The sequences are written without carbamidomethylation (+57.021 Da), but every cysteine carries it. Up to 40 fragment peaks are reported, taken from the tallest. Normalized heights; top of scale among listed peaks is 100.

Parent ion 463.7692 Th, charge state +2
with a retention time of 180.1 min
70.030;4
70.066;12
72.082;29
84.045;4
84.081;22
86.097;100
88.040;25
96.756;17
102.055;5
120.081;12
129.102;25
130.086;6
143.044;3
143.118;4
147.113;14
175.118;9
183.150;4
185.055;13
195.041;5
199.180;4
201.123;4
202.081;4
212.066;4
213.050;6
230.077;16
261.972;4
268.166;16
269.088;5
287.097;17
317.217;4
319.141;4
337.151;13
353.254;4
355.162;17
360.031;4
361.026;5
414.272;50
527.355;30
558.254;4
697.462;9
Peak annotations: {"y1": 147.113, "y3": 317.217, "y4": 414.272, "y5": 527.355, "y7": 697.462, "b2": 230.077, "b3": 287.097, "y1-H2O": 129.102, "y1-NH3": 130.086, "b2-H2O": 212.066, "b2-NH3": 213.050, "b3-H2O": 269.088, "a1": 88.040, "a2": 202.081, "int IPG": 268.166, "imm. P": 70.066, "imm. K-NH3": 84.081, "imm. L/I": 86.097}
Sequences that fit:
1) DNGIIPGIK [99%]
Modified residues: none; Calculated monoisotopic mass: 925.5233 Da; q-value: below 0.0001; Protein match: Fructose-bisphosphate aldolase (TRIADDRAFT_38271, B3S803); Position in protein: 97-105; Precursor neutral mass: 925.524 Da

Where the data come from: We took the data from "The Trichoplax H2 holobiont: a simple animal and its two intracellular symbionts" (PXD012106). The sample was taken from Trichoplax sp. H2. FASP digestion of pooled Trichoplax (10 or 30 animals), 0.8-3 ug peptide, nanoLC 75 cm C18 column with 460 min gradient, Q Exactive Plus. Conditions of this sample: material: whole animals. Proteolysis was carried out with trypsin. Fragmentation by HCD.